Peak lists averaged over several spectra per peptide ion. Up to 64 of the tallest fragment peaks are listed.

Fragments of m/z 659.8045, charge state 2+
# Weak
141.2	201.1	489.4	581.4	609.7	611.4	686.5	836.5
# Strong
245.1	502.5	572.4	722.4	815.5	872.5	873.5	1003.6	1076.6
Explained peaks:
- 815.5: y7
- 872.5: y8
- 873.5: y8 iso1
- 1076.6: y10
ID: ELGM[Oxidation]GPMDVEPK
Confidence in the match: 0.90
Not ruled out: nothing close
Modifications: oxidation on M4
Elemental formula: C55H91N13O20S2
Intensity explained: 41%
Residues whose order the peaks leave open: E1-L2, G3-M4, P6-K12

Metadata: The sample derives from Zea mays. Peptide fragmentation: HCD. Expect fragment mass errors of up to 0.5 m/z.